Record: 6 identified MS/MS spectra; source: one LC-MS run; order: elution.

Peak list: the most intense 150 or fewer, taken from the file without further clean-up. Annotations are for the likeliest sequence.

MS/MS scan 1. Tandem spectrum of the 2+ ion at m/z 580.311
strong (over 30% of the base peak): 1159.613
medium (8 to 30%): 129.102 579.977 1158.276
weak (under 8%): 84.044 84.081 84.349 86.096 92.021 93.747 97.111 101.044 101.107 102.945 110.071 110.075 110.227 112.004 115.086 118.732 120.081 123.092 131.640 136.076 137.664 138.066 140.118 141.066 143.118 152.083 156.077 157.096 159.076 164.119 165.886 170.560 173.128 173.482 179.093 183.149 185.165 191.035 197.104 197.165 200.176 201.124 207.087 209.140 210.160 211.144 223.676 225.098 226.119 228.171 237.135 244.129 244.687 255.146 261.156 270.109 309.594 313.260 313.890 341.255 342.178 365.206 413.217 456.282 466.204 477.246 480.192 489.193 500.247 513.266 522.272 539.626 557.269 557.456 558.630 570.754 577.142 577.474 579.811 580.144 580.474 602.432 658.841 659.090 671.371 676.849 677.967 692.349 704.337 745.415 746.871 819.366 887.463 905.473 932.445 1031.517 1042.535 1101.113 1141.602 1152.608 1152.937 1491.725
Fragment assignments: 255.146 [y2 +HV]; 342.178 [y3 +S]; 413.217 [y4 +A]; 500.247 [y5 +S]; 557.269 [y6 +G]; 704.337 [y7 +F]; 819.366 [y8 +D]; 932.445 [y9 +I]; 1031.517 [y10 +V]; 228.171 [b2 +KV]; 341.255 [b3 +I]; 456.282 [b4 +D]; 905.473 [b9]; 1042.535 [b10 +H]; 237.135 [y2-H2O]; 210.160 [b2-H2O]; 211.144 [b2-NH3]; 887.463 [b9-H2O]; 101.107 [a1]; 200.176 [a2]; 313.260 [a3]; 1159.613 [p]; 84.081 [immonium K-NH3]; 86.096 [immonium L/I]; 110.071 [immonium H]; 120.081 [immonium F]
Likeliest peptide: KVIDFGSASHV
Confidence: 99%
Explained intensity: 67%

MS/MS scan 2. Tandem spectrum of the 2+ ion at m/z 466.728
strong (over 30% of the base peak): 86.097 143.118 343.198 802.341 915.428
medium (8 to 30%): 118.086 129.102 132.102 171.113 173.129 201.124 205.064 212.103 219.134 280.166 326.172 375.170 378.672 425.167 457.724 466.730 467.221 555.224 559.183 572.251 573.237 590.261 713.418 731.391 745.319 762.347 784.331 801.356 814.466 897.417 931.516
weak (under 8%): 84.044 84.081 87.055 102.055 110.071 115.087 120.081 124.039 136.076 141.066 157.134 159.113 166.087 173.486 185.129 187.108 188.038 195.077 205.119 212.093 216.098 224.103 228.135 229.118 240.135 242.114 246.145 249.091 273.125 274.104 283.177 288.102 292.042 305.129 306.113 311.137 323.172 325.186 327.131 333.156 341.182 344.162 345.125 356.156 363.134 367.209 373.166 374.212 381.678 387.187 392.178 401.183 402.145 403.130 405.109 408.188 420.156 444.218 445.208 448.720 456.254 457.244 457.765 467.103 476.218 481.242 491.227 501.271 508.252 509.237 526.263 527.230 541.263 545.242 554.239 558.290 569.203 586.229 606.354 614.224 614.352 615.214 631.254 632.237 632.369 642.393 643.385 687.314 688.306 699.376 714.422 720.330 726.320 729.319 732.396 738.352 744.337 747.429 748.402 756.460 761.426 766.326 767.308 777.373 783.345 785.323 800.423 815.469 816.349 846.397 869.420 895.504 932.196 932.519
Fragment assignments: 132.102 [y1 +L]; 246.145 [y2 +N]; 343.198 [y3 +P]; 457.244 [y4 +N]; 558.290 [y5 +T]; 762.347 [y7 +GM[+15.9949]]; 171.113 [b2 +GI]; 228.135 [b3 +G]; 375.170 [b4 +M[+15.9949]]; 476.218 [b5 +T]; 590.261 [b6 +N]; 687.314 [b7 +P]; 801.356 [b8 +N]; 229.118 [y2-NH3]; 325.186 [y3-H2O]; 326.172 [y3-NH3]; 541.263 [y5-NH3]; 744.337 [y7-H2O]; 745.319 [y7-NH3]; 526.263 [b6-CH4SO]; 572.251 [b6-H2O]; 573.237 [b6-NH3]; 783.345 [b8-H2O]; 784.331 [b8-NH3]; 143.118 [a2]; 457.724 [p-H2O^2]; 466.730 [p^2]; 205.064 [int. GM[+15.9949]]; 212.103 [int. NP]; 216.098 [int. TN]; 249.091 [int. M[+15.9949]T]; 288.102 [int. GM[+15.9949]T-H2O]; 306.113 [int. GM[+15.9949]T]; 345.125 [int. M[+15.9949]TN-H2O]; 363.134 [int. M[+15.9949]TN]; 420.156 [int. GM[+15.9949]TN]; 86.097 [immonium L/I]; 87.055 [immonium N]
Likeliest peptide: GIGM[+15.9949]TNPNL
Confidence: 99%
Explained intensity: 46%

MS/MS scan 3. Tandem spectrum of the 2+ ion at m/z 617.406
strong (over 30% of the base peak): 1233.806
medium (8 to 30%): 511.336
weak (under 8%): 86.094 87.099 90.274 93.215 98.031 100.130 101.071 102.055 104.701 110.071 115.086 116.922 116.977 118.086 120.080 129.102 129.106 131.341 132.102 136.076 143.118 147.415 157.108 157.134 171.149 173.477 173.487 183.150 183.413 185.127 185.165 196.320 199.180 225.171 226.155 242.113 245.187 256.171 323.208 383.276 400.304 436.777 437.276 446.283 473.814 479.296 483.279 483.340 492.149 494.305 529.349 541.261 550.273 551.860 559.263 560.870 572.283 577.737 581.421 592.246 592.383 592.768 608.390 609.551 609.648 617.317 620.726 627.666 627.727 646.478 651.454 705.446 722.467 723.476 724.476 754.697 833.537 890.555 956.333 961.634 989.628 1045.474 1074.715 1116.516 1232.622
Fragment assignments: 132.102 [y1 +L]; 245.187 [y2 +L]; 383.276 [b3 +RLL]; 511.336 [b4 +Q]; 608.390 [b5 +P]; 705.446 [b6 +P]; 833.537 [b7 +K]; 890.555 [b8 +G]; 989.628 [b9 +V]; 551.860 [b10^2 +L]; 494.305 [b4-NH3]; 436.777 [b8-H2O^2]; 483.340 [a4]; 961.634 [a9]; 1233.806 [p]; 86.094 [immonium L/I]; 101.071 [immonium Q]; 87.099 [immonium L/I isotope]
Likeliest peptide: RLLQPPKGVLL
Confidence: 90%
Explained intensity: 74%

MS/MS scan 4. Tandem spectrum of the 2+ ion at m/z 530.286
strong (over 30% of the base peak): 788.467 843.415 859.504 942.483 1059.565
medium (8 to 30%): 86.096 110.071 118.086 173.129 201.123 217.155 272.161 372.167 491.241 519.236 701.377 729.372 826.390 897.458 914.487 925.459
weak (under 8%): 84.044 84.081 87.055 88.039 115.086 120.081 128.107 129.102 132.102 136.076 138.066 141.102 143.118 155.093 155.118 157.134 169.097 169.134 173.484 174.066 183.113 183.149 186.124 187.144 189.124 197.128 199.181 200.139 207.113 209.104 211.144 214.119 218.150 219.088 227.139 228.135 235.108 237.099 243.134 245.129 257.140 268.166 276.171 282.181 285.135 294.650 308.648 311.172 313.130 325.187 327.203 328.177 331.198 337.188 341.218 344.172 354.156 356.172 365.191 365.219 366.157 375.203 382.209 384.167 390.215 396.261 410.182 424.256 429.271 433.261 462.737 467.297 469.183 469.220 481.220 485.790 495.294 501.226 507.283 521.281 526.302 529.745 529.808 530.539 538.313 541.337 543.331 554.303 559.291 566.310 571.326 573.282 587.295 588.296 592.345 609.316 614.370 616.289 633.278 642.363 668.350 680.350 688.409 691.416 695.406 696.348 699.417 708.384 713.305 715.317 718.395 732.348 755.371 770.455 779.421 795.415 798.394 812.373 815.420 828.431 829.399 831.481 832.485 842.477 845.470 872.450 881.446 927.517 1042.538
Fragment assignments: 118.086 [y1 +V]; 217.155 [y2 +V]; 331.198 [y3 +N]; 541.337 [y5 +PI]; 688.409 [y6 +F]; 235.108 [b2 +YA]; 372.167 [b3 +H]; 519.236 [b4 +F]; 616.289 [b5 +P]; 308.648 [b5^2]; 729.372 [b6 +I]; 365.191 [b6^2]; 843.415 [b7 +N]; 942.483 [b8 +V]; 354.156 [b3-H2O]; 501.226 [b4-H2O]; 826.390 [b7-NH3]; 925.459 [b8-NH3]; 462.737 [b8-H2O^2]; 207.113 [a2]; 344.172 [a3]; 491.241 [a4]; 588.296 [a5]; 701.377 [a6]; 815.420 [a7]; 914.487 [a8]; 521.281 [p-H2O^2]; 1059.565 [p]; 183.149 [int. PI-CO]; 186.124 [int. NV-CO]; 209.104 [int. AH]; 211.144 [int. PI]; 214.119 [int. NV]; 245.129 [int. FP]; 257.140 [int. HF-CO]; 285.135 [int. HF]; 325.187 [int. PIN]; 327.203 [int. INV]; 356.172 [int. AHF]; 424.256 [int. PINV]; 86.096 [immonium L/I]; 87.055 [immonium N]; 110.071 [immonium H]; 120.081 [immonium F]; 136.076 [immonium Y]
Likeliest peptide: YAHFPINVV
Confidence: 99%
Explained intensity: 64%
Likely interfering peptide: NLLSKEIEL, 2+, precursor 529.81. Ions: 132.102 [y1]; 228.135 [b2]; 341.218 [b3]; 718.395 [y6]; 831.481 [y7]; 927.517 [b8]

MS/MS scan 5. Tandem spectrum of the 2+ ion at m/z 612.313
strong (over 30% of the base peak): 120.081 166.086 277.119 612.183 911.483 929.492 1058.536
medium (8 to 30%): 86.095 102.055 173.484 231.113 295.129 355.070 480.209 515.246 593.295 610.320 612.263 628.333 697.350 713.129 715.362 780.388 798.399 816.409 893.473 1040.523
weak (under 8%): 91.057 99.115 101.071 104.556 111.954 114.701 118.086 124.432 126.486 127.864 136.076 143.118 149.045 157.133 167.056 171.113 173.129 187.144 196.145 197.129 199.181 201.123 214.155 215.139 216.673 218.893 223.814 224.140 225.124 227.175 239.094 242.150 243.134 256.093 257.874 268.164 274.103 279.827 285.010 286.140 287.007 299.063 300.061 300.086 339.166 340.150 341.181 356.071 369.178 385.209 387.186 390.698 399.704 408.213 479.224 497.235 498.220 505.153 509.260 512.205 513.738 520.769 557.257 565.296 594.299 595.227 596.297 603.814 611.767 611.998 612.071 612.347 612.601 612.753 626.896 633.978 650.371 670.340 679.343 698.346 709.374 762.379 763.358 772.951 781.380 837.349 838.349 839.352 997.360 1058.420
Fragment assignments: 166.086 [y1 +F]; 295.129 [y2 +E]; 408.213 [y3 +I]; 509.260 [y4 +T]; 596.297 [y5 +S]; 709.374 [y6 +L]; 242.150 [b2 +QI]; 515.246 [b5 +DGT]; 628.333 [b6 +L]; 715.362 [b7 +S]; 816.409 [b8 +T]; 929.492 [b9 +I]; 1058.536 [b10 +E]; 277.119 [y2-H2O]; 224.140 [b2-H2O]; 225.124 [b2-NH3]; 339.166 [b3-H2O]; 340.150 [b3-NH3]; 497.235 [b5-H2O]; 498.220 [b5-NH3]; 610.320 [b6-H2O]; 697.350 [b7-H2O]; 798.399 [b8-H2O]; 911.483 [b9-H2O]; 1040.523 [b10-H2O]; 101.071 [a1]; 214.155 [a2]; 173.129 [int. LS-CO]; 187.144 [int. TL-CO]; 197.129 [int. TL-H2O]; 201.123 [int. LS]; 215.139 [int. TL]; 243.134 [int. IE]; 256.093 [int. DGT-H2O]; 274.103 [int. DGT]; 286.140 [int. IDG]; 387.186 [int. IDGT]; 86.095 [immonium L/I]; 102.055 [immonium E]; 120.081 [immonium F]
Likeliest peptide: QIDGTLSTIEF
Confidence: 99%
Explained intensity: 65%

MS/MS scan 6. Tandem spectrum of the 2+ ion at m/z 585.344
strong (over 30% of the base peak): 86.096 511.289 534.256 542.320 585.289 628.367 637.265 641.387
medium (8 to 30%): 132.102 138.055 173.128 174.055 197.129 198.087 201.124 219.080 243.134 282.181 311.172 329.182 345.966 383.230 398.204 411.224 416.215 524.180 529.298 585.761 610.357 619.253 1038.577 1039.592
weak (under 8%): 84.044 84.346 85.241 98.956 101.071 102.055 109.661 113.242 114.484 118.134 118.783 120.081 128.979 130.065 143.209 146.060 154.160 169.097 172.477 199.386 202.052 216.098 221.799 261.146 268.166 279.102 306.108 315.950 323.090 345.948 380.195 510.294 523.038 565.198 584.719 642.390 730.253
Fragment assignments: 132.102 [y1 +I]; 261.146 [y2 +E]; 542.320 [y5 +PAL]; 641.387 [y6 +V]; 201.124 [b2 +SI]; 329.182 [b3 +Q]; 416.215 [b4 +S]; 529.298 [b5 +I]; 628.367 [b6 +V]; 1038.577 [b10]; 243.134 [y2-H2O]; 311.172 [b3-H2O]; 398.204 [b4-H2O]; 511.289 [b5-H2O]; 610.357 [b6-H2O]; 173.128 [a2]; 169.097 [int. PA]; 197.129 [int. VP]; 198.087 [int. QS-H2O]; 216.098 [int. QS]; 268.166 [int. VPA]; 282.181 [int. PAL]; 411.224 [int. PALE]; 84.044 [immonium E-H2O]; 86.096 [immonium L/I]; 101.071 [immonium Q]; 102.055 [immonium E]; 642.390 [y6 isotope]
Likeliest peptide: SIQSIVPALEI
Confidence: 99%
Explained intensity: 55%

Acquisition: Sample organism: Homo sapiens. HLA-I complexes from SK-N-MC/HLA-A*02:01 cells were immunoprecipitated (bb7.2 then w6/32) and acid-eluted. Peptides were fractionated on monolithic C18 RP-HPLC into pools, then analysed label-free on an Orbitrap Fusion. Conditions of this sample: run type: fraction series; strain: SK-N-MC expressing HLA-A*02:01; material: cells; health: Ewing sarcoma; treatment: untreated; extract: HLA class I peptides (bb7.2 immunoprecipitation); fraction: 7. Keep in mind that nobody digested this sample with a protease before measuring it. Run on Orbitrap Fusion.